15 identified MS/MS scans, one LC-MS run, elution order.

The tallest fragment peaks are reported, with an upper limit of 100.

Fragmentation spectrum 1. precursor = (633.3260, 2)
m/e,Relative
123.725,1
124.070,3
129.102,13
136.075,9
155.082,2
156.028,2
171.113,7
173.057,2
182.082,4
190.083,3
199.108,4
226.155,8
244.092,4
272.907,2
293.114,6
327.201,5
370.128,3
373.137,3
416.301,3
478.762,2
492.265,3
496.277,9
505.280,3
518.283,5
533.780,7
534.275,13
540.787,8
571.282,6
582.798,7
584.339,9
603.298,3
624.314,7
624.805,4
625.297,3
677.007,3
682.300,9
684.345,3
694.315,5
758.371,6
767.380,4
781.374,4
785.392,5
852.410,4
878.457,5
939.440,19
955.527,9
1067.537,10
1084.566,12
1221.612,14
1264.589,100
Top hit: TPKSAVKNEEY
Probability correct: 0.99
Other candidates: none close
PTMs: none
Elemental formula: C55H88N14O20
Precursor mass error: +5.9 ppm
Species: Homo sapiens
Peak annotations:
| m/z | ion |
|---|---|
| 939.440 | y8 |
| 534.275 | y9 2+ |
| 1084.566 | b10 |
| 1067.537 | y9 |
| 584.339 | b6 |
| 955.527 | b9 |
| 136.075 | imm Y |
| 682.300 | y5 |
| 533.780 | b10-H2O 2+ |
| 582.798 | y10 2+ |
| 624.314 | p-H2O 2+ |
| 171.113 | a2 |
| 293.114 | y2-H2O |
| 327.201 | b3 |
| 852.410 | y7 |
| 199.108 | b2 |
| 781.374 | y6 |
| 182.082 | y1 |
| 624.805 | p-NH3 2+ |
| 373.137 | int. NEE |

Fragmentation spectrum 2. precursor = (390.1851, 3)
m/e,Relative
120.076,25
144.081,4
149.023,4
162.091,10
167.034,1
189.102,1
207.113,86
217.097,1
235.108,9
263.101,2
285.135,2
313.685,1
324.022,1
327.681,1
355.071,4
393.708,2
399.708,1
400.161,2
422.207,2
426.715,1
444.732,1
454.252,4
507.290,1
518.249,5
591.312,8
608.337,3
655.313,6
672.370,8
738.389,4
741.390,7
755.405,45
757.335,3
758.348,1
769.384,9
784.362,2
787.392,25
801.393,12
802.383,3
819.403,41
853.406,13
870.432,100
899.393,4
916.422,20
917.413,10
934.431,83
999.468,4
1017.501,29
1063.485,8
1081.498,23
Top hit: SFDFHGRRM(ox)
Probability correct: 0.90
Other candidates: none close
PTMs: oxidation on M9
Elemental formula: C50H73N17O14S
Precursor mass error: +7.8 ppm
Species: Homo sapiens
Peak annotations:
| m/z | ion |
|---|---|
| 870.432 | y7-CH4SO |
| 207.113 | a2 |
| 934.431 | y7 |
| 755.405 | y6-CH4SO |
| 819.403 | y6 |
| 1017.501 | y8-CH4SO |
| 1081.498 | y8 |
| 916.422 | y7-H2O |
| 917.413 | y7-NH3 |
| 235.108 | b2 |
| 1063.485 | y8-H2O |
| 655.313 | y5-NH3 |
| 518.249 | y4-NH3 |
| 608.337 | y5-CH4SO |
| 802.383 | y6-NH3 |
| 400.161 | int. DFH |
| 263.101 | int. FD |
| 285.135 | int. FH |
| 507.290 | int. HGRR |
| 217.097 | b2-H2O |

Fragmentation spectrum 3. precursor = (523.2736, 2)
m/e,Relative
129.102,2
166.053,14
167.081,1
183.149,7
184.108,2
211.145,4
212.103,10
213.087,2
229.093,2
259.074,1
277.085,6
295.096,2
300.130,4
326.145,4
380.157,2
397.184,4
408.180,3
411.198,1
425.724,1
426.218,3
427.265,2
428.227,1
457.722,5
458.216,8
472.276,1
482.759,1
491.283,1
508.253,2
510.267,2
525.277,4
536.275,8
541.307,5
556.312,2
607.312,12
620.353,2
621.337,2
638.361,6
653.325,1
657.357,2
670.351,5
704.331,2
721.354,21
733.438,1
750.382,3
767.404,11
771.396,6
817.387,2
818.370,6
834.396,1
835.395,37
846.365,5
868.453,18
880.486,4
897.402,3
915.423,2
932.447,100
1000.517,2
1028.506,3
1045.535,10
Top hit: LPNNAKLEM(ox)
Probability correct: 0.99
Other candidates: none close
PTMs: oxidation on M9
Elemental formula: C44H76N12O15S
Precursor mass error: +5.0 ppm
Species: Homo sapiens
Peak annotations:
| m/z | ion |
|---|---|
| 932.447 | y8 |
| 835.395 | y7 |
| 721.354 | y6 |
| 868.453 | y8-CH4SO |
| 166.053 | y1 |
| 607.312 | y5 |
| 1045.535 | p |
| 212.103 | int. PN |
| 536.275 | y4 |
| 458.216 | y8-NH3 2+ |
| 183.149 | a2 |
| 277.085 | y2-H2O |
| 638.361 | b6 |
| 818.370 | y7-NH3 |
| 771.396 | y7-CH4SO |
| 457.722 | y8-H2O 2+ |
| 211.145 | b2 |
| 300.130 | int. NNA |
| 525.277 | int. PNNAK |
| 880.486 | b8 |
| 326.145 | int. PNN |
| 397.184 | int. PNNA |
| 408.180 | y3 |
| 295.096 | y2 |
| 621.337 | b6-NH3 |
| 184.108 | int. PN-CO |
| 620.353 | b6-H2O |
| 229.093 | int. NN |
| 817.387 | y7-H2O |
| 427.265 | int. NAKL |
| 510.267 | b5 |
| 915.423 | y8-NH3 |
| 657.357 | y6-CH4SO |
| 704.331 | y6-NH3 |
| 428.227 | int. NNAK |
| 733.438 | b7-H2O |
| 472.276 | y4-CH4SO |

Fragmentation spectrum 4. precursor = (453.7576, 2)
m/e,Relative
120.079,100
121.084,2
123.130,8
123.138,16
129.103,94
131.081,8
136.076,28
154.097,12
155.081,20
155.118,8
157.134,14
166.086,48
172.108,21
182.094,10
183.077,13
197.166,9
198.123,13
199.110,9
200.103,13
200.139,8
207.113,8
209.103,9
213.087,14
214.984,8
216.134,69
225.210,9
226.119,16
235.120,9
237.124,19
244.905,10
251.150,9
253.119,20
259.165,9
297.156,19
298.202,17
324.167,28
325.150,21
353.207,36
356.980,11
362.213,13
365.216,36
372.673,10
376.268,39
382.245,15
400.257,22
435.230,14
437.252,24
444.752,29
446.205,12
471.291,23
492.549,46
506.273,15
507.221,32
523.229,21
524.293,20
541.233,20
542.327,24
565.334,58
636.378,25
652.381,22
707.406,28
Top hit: QAAALSKAF
Probability correct: 0.99
Other candidates: none close
PTMs: none
Elemental formula: C41H67N11O12
Precursor mass error: +3.9 ppm
Species: Homo sapiens
Peak annotations:
| m/z | ion |
|---|---|
| 120.079 | imm F |
| 216.134 | int. SK |
| 565.334 | y5 |
| 166.086 | y1 |
| 365.216 | y3 |
| 444.752 | p-H2O 2+ |
| 324.167 | b4-H2O |
| 707.406 | y7 |
| 636.378 | y6 |
| 437.252 | b5-H2O |
| 400.257 | int. ALSK |
| 652.381 | b7-H2O |
| 172.108 | a2 |
| 325.150 | b4-NH3 |
| 237.124 | y2 |
| 435.230 | y4-NH3 |
| 200.103 | b2 |
| 183.077 | b2-NH3 |
| 198.123 | int. SK-H2O |
| 362.213 | b8-H2O 2+ |
| 182.094 | b2-H2O |
| 200.139 | int. KA |

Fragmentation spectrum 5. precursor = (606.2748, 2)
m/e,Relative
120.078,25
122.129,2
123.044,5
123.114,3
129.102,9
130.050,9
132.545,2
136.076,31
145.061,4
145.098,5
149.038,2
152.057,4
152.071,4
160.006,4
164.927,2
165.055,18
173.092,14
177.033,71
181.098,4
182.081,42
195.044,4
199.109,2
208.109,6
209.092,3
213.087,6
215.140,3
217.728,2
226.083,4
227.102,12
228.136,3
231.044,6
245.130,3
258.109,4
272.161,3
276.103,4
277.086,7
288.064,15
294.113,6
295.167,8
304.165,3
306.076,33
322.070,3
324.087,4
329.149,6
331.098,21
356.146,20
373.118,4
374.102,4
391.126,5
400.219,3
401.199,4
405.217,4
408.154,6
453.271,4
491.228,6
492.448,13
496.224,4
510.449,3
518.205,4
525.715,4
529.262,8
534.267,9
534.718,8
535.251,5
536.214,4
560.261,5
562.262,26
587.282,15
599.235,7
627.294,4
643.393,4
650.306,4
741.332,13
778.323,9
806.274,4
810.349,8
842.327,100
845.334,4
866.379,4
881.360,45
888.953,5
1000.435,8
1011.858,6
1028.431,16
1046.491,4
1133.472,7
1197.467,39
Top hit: TAVQEFQNQM(ox)
Probability correct: 0.90
Other candidates: none close
PTMs: oxidation on M10
Elemental formula: C50H78N14O19S
Precursor mass error: +5.1 ppm
Species: Homo sapiens
Peak annotations:
| m/z | ion |
|---|---|
| 173.092 | b2 |
| 529.262 | b5 |
| 277.086 | y2-NH3 |
| 294.113 | y2 |
| 408.154 | y3 |
| 145.098 | a2 |
| 391.126 | y3-NH3 |
| 1046.491 | b9 |
| 276.103 | y2-H2O |
| 536.214 | y4 |
| 518.205 | y4-H2O |
| 272.161 | b3 |
| 400.219 | b4 |

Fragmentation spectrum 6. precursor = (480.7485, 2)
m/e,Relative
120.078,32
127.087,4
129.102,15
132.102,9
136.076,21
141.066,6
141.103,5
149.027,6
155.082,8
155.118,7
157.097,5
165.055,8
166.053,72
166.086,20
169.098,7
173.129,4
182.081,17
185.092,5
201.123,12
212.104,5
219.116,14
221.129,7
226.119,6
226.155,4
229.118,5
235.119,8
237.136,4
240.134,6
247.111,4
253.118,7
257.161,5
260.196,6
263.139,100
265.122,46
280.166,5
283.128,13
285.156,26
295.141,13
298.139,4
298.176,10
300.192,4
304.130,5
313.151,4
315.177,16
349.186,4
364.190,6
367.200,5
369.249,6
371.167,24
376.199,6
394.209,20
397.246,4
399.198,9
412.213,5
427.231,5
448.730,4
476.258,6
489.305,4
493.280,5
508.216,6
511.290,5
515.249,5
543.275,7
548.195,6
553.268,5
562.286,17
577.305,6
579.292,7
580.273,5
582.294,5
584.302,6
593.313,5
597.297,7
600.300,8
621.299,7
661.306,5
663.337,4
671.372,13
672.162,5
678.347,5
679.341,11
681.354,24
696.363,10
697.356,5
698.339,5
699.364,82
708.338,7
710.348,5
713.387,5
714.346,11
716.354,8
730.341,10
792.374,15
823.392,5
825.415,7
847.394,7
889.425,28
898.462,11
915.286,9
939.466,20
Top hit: NAVNPTVVM(ox)
Probability correct: 0.99
Other candidates: none close
PTMs: oxidation on M9
Elemental formula: C40H69N11O14S
Precursor mass error: +8.1 ppm
Species: Homo sapiens
Peak annotations:
| m/z | ion |
|---|---|
| 166.053 | y1 |
| 265.122 | y2 |
| 285.156 | b3 |
| 562.286 | y5 |
| 201.123 | y2-CH4SO |
| 679.341 | b7-NH3 |
| 696.363 | b7 |
| 399.198 | b4 |
| 597.297 | b6 |
| 579.292 | b6-H2O |
| 364.190 | y3 |
| 257.161 | a3 |
| 580.273 | b6-NH3 |
| 247.111 | y2-H2O |
| 300.192 | y3-CH4SO |

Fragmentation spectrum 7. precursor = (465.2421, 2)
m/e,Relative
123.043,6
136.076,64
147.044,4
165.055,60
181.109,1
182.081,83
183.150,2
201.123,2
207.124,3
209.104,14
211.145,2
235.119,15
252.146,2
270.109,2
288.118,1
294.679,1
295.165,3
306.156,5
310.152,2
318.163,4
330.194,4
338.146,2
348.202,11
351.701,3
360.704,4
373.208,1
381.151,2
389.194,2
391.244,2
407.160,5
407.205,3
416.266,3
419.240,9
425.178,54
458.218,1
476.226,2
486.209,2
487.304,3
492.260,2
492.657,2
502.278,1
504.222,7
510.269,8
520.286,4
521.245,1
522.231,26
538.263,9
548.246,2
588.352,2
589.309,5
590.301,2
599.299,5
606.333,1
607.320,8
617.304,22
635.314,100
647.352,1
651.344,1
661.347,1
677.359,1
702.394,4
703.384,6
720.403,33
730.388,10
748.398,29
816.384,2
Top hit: LPHATDIY
Probability correct: 0.99
Other candidates: none close
PTMs: none
Elemental formula: C43H64N10O13
Precursor mass error: +4.5 ppm
Species: Homo sapiens
Peak annotations:
| m/z | ion |
|---|---|
| 635.314 | b6 |
| 182.081 | y1 |
| 136.076 | imm Y |
| 425.178 | int. HATD |
| 720.403 | a7 |
| 748.398 | b7 |
| 522.231 | int. PHATD |
| 617.304 | b6-H2O |
| 235.119 | int. PH |
| 209.104 | int. HA |
| 348.202 | b3 |
| 730.388 | b7-H2O |
| 419.240 | b4 |
| 607.320 | a6 |
| 306.156 | int. PHA |
| 330.194 | b3-H2O |
| 520.286 | b5 |
| 318.163 | b6 2+ |
| 295.165 | y2 |
| 407.205 | int. PHAT |
| 207.124 | int. PH-CO |
| 310.152 | int. HAT |
| 391.244 | a4 |
| 211.145 | b2 |
| 270.109 | int. ATD-H2O |
| 816.384 | y7 |
| 183.150 | a2 |
| 181.109 | int. HA-CO |
| 502.278 | b5-H2O |
| 288.118 | int. ATD |

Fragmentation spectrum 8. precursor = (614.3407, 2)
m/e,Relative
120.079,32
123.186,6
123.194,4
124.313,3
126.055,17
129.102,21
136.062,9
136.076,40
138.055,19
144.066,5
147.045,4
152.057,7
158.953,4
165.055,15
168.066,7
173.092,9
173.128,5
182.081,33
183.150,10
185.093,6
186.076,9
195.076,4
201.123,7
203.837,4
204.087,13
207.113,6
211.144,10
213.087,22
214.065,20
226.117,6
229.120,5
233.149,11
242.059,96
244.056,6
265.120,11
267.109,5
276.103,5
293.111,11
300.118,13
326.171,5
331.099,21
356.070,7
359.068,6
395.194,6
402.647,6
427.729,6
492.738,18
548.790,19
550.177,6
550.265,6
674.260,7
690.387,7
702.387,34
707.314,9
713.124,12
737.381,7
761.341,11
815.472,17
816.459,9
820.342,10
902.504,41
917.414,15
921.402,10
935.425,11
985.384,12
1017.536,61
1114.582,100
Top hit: LPDSLGRQQTL
Probability correct: 0.99
Other candidates: none close
PTMs: none
Elemental formula: C52H90N16O18
Precursor mass error: +4.0 ppm
Species: Homo sapiens
Peak annotations:
| m/z | ion |
|---|---|
| 1114.582 | y10 |
| 1017.536 | y9 |
| 902.504 | y8 |
| 702.387 | y6 |
| 548.790 | b10 2+ |
| 815.472 | y7 |
| 300.118 | int. PDS |
| 233.149 | y2 |
| 211.144 | b2 |
| 183.150 | a2 |
| 395.194 | b4-H2O |
| 326.171 | b3 |

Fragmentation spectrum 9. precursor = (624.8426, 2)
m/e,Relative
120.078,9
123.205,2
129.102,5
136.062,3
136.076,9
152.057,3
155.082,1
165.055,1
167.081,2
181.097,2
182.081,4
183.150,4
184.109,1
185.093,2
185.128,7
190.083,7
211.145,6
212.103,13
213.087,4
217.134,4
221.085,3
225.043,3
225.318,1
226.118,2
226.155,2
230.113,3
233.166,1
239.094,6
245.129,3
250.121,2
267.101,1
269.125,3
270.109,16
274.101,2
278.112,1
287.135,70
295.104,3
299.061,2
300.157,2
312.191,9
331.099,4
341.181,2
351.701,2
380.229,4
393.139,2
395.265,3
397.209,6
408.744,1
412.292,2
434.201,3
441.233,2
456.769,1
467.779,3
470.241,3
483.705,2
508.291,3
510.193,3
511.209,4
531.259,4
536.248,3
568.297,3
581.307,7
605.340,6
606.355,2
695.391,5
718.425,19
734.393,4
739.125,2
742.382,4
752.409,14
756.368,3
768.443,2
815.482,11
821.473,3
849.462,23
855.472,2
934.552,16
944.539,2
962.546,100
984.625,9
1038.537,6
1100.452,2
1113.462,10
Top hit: LPGPKPGAPFPNG
Probability correct: 0.99
Other candidates: none close
PTMs: none
Elemental formula: C59H89N15O15
Precursor mass error: +3.5 ppm
Species: Homo sapiens
Peak annotations:
| m/z | ion |
|---|---|
| 962.546 | b10 |
| 287.135 | y3 |
| 718.425 | b8 |
| 934.552 | a10 |
| 270.109 | y3-NH3 |
| 212.103 | int. PN |
| 815.482 | b9 |
| 190.083 | y2 |
| 211.145 | b2 |
| 1038.537 | y11 |
| 380.229 | int. PGPK |
| 183.150 | a2 |
| 217.134 | int. PF-CO |
| 531.259 | y5 |
| 756.368 | y8 |
| 269.125 | y3-H2O |
| 470.241 | int. PGAPF |
| 245.129 | int. PF |
| 434.201 | y4 |
| 568.297 | y12 2+ |
| 944.539 | b10-H2O |
| 226.155 | int. PK |
| 226.118 | int. PGA |
| 184.109 | int. PN-CO |
| 155.082 | int. PG |

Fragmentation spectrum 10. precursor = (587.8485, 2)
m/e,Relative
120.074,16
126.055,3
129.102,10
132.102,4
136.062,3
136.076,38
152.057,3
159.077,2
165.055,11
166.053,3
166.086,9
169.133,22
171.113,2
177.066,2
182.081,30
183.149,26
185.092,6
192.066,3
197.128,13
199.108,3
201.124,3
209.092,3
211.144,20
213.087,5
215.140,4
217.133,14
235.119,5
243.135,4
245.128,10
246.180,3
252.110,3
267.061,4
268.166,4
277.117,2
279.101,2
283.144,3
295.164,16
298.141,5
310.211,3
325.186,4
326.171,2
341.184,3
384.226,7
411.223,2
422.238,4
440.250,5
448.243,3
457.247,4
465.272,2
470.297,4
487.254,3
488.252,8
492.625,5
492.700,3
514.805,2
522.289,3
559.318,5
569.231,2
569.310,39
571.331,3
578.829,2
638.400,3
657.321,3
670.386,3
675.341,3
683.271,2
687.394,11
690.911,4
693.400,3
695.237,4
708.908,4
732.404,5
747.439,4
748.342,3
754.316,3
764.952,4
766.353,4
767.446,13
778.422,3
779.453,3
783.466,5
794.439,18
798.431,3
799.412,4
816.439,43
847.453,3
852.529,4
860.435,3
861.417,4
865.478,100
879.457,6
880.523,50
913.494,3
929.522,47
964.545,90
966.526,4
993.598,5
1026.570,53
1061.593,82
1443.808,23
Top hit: LPVATRLELY
Probability correct: 0.95
Other candidates: none close
PTMs: none
Elemental formula: C55H91N13O15
Precursor mass error: +5.7 ppm
Species: Homo sapiens
Peak annotations:
| m/z | ion |
|---|---|
| 865.478 | y7 |
| 964.545 | y8 |
| 1061.593 | y9 |
| 880.523 | b8 |
| 136.076 | imm Y |
| 182.081 | y1 |
| 183.149 | a2 |
| 169.133 | int. PV-CO |
| 211.144 | b2 |
| 794.439 | y6 |
| 295.164 | y2 |
| 197.128 | int. PV |
| 993.598 | b9 |
| 268.166 | int. PVA |
| 215.140 | int. LE-CO |
| 243.135 | int. LE |
| 852.529 | a8 |
| 638.400 | b6 |
| 310.211 | b3 |
| 693.400 | y5 |
| 171.113 | int. VA |
Likely interfering peptide: FPIEVRHYL, charge 2, m/z 587.33; its peaks: y1 132.102, b2 245.128, b4 487.254, y5 687.394, y6 816.439, y7 929.522, y8 1026.570

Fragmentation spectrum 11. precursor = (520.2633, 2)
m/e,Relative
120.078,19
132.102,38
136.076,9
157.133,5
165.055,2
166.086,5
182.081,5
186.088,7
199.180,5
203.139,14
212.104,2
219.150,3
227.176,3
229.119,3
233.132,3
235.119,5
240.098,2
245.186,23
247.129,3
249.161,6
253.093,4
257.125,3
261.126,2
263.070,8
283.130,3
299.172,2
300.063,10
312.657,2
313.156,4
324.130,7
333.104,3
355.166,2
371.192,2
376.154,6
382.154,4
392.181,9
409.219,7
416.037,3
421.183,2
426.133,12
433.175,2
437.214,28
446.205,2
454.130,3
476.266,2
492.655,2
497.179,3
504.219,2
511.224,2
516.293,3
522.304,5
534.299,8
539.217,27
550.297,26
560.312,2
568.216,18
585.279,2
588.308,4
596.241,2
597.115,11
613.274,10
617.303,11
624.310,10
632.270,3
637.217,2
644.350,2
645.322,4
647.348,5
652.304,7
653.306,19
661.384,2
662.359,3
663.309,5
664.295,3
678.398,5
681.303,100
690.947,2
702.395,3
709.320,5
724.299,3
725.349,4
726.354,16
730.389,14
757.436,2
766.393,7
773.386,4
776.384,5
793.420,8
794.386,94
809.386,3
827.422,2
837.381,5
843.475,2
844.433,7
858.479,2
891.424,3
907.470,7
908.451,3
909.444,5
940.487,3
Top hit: IYDM(ox)IGQAI
Probability correct: 0.99
Other candidates: none close
PTMs: oxidation on M4
Elemental formula: C46H74N10O15S
Precursor mass error: +6.2 ppm
Species: Homo sapiens
Peak annotations:
| m/z | ion |
|---|---|
| 132.102 | y1 |
| 539.217 | b4 |
| 203.139 | y2 |
| 624.310 | a5 |
| 392.181 | b3 |
| 136.076 | imm Y |
| 652.304 | b5 |
| 249.161 | a2 |
| 837.381 | b7 |
| 709.320 | b6 |
| 773.386 | b7-CH4SO |
| 645.322 | b6-CH4SO |
| 809.386 | a7 |
| 511.224 | a4 |
| 371.192 | y4-NH3 |
Likely interfering peptide: M(ox)PHDAIILL, charge 2, m/z 519.79; its peaks: y2 245.186, b3 382.154, b4 497.179, b5 568.216, b6 681.303, b7 794.386, b8 907.470

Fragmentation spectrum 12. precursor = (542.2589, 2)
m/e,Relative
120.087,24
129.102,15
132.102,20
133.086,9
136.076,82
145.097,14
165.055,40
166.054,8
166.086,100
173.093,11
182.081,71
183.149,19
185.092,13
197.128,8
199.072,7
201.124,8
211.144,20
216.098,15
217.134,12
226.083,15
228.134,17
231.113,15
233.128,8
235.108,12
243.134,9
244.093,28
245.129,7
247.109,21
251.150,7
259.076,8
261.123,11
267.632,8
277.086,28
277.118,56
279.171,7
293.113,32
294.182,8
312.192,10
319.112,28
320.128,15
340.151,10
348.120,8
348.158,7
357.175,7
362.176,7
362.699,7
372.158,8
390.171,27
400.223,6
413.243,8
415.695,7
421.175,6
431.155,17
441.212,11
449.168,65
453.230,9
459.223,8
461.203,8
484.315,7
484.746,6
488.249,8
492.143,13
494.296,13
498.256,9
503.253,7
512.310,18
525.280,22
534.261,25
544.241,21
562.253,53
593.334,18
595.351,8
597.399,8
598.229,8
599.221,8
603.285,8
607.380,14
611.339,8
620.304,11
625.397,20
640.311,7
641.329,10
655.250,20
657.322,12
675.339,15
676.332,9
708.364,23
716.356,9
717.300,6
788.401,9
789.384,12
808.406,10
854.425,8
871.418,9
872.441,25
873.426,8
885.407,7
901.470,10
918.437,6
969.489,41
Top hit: TAM(ox)EILNEF
Probability correct: 0.99
Other candidates: none close
PTMs: oxidation on M3
Elemental formula: C47H74N10O17S
Precursor mass error: +7.2 ppm
Species: Homo sapiens
Peak annotations:
| m/z | ion |
|---|---|
| 166.086 | y1 |
| 449.168 | b4 |
| 277.118 | y2-H2O |
| 562.253 | b5 |
| 390.171 | int. M(ox)EI |
| 534.261 | a5 |
| 544.241 | b5-H2O |
| 431.155 | b4-H2O |
| 320.128 | b3 |
| 675.339 | b6 |
| 145.097 | a2 |
| 789.384 | b7 |
| 657.322 | b6-H2O |
| 173.093 | b2 |
| 498.256 | b5-CH4SO |
| 854.425 | b8-CH4SO |
| 348.120 | int. AM(ox)E |
| 611.339 | b6-CH4SO |
| 372.158 | int. M(ox)EI-H2O |
| 503.253 | int. M(ox)EIL |
| 357.175 | int. LNE |
| 918.437 | b8 |
| 421.175 | a4 |

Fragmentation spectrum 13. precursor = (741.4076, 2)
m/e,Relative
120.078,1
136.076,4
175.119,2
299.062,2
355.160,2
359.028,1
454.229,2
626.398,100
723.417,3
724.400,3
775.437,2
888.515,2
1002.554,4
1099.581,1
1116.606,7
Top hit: LTGKIDFLNNYAL
Probability correct: 0.90
Other candidates: none close
PTMs: none
Elemental formula: C69H108N16O20
Precursor mass error: +5.4 ppm
Species: Homo sapiens
Peak annotations:
| m/z | ion |
|---|---|
| 1116.606 | b10 |
| 136.076 | imm Y |
| 1002.554 | b9 |
| 888.515 | b8 |
| 775.437 | b7 |
| 1099.581 | b10-NH3 |
| 120.078 | imm F |

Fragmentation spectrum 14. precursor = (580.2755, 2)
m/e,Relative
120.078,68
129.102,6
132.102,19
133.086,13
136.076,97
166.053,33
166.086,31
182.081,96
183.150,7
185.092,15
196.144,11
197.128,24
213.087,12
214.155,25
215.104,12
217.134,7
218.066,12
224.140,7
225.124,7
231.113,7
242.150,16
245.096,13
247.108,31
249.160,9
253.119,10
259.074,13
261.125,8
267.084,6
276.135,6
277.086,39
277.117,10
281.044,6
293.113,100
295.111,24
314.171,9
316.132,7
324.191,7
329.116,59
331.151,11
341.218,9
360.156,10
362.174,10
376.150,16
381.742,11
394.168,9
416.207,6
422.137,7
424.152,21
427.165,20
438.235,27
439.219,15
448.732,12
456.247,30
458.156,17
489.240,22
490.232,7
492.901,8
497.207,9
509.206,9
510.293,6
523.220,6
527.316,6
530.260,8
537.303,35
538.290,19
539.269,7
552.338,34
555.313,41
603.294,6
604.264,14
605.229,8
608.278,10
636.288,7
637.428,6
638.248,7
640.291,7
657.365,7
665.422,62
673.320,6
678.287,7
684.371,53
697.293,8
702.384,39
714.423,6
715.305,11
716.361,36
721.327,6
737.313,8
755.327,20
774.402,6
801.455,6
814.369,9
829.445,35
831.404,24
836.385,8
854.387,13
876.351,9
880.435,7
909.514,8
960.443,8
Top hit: QIVDVFM(ox)EY
Probability correct: 0.99
Other candidates: none close
PTMs: oxidation on M7
Elemental formula: C53H78N10O17S
Precursor mass error: +8.4 ppm
Species: Homo sapiens
Peak annotations:
| m/z | ion |
|---|---|
| 293.113 | y2-H2O |
| 136.076 | imm Y |
| 182.081 | y1 |
| 684.371 | b6-H2O |
| 555.313 | b5 |
| 702.384 | b6 |
| 277.086 | int. M(ox)E |
| 537.303 | b5-H2O |
| 456.247 | b4 |
| 438.235 | b4-H2O |
| 214.155 | a2 |
| 295.111 | int. FM(ox) |
| 831.404 | b7-H2O |
| 424.152 | int. FM(ox)E |
| 755.327 | y6-CH4SO |
| 538.290 | b5-NH3 |
| 458.156 | y3 |
| 242.150 | b2 |
| 439.219 | b4-NH3 |
| 259.074 | int. M(ox)E-H2O |
| 215.104 | int. VD |
| 362.174 | int. DVF |
| 341.218 | b3 |
| 509.206 | int. DVFM(ox) |
| 314.171 | int. VDV |
| 960.443 | b8-H2O |
| 605.229 | y4 |
| 225.124 | b2-NH3 |
| 224.140 | b2-H2O |
| 324.191 | b3-NH3 |
| 523.220 | int. VFM(ox)E |
| 527.316 | a5 |

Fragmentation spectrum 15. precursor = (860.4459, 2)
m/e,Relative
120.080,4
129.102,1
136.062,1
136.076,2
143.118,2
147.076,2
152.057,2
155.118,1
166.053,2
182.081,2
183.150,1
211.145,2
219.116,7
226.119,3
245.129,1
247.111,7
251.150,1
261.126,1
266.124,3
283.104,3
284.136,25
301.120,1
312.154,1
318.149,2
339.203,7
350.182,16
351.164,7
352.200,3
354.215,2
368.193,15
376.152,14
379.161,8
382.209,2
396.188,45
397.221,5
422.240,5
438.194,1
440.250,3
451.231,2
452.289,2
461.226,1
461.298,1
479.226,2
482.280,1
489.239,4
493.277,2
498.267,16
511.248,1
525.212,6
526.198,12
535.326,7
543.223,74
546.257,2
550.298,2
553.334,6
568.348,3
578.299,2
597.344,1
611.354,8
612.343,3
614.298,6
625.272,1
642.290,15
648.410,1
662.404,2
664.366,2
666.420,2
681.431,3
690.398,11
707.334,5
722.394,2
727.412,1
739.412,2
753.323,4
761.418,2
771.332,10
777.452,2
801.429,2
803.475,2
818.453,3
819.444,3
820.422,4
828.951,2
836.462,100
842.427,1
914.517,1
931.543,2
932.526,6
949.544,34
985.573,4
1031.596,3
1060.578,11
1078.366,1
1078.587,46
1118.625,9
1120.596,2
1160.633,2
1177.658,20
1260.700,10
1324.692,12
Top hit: (pyro)-QNGIM(ox)VELPQLTIHQ
Probability correct: 0.99
Other candidates: none close
PTMs: cyclisation to pyroglutamate on the N-terminus and oxidation on M5
Elemental formula: C75H122N20O24S
Precursor mass error: +6.4 ppm
Species: Homo sapiens
Peak annotations:
| m/z | ion |
|---|---|
| 836.462 | y7 |
| 543.223 | b5 |
| 1078.587 | y9 |
| 396.188 | b4 |
| 949.544 | y8 |
| 284.136 | y2 |
| 1177.658 | y10 |
| 498.267 | y4 |
| 368.193 | a4 |
| 642.290 | b6 |
| 376.152 | int. M(ox)VE |
| 1324.692 | y11 |
| 526.198 | b5-NH3 |
| 690.398 | int. PQLTIH |
| 1060.578 | y9-H2O |
| 771.332 | b7 |
| 1260.700 | y11-CH4SO |
| 379.161 | b4-NH3 |
| 611.354 | y5 |
| 219.116 | int. M(ox)V-CO |
| 247.111 | int. M(ox)V |
| 339.203 | int. LPQ |
| 614.298 | a6 |
| 525.212 | b5-H2O |
| 932.526 | y8-NH3 |
| 553.334 | int. PQLTI |
| 707.334 | b7-CH4SO |
| 397.221 | y3 |
| 820.422 | b8-CH4SO |
| 753.323 | b7-H2O |
| 489.239 | int. IM(ox)VE |
| 440.250 | int. PQLT |
| 818.453 | y7-H2O |
| 226.119 | int. PQ |
| 352.200 | int. TIH |
| 283.104 | b3 |
| 266.124 | y2-H2O |
| 452.289 | int. LPQL |
| 739.412 | y6 |
| 318.149 | int. GIM(ox) |
| 479.226 | b5-CH4SO |
| 931.543 | y8-H2O |
| 147.076 | y1 |
| 1160.633 | y10-NH3 |
| 211.145 | int. LP |
| 251.150 | int. IH |
| 261.126 | int. IM(ox) |
| 183.150 | int. LP-CO |

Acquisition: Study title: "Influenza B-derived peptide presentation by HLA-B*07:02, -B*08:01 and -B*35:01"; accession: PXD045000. In terms of species, the sample is from Homo sapiens. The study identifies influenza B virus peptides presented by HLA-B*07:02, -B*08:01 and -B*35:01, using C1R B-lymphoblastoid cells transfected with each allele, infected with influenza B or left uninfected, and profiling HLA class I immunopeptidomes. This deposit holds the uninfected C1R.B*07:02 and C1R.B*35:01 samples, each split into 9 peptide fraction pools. Sample conditions: strain: C1R.B*35:01; material: B-lymphoblastoid cells; genotype: transfected with HLA-B*35:01; treatment: uninfected; extract: HLA class I peptides immunopurified with W6/32 antibody; fraction: pool 5. Protease: none. Instrument for these spectra: Q Exactive.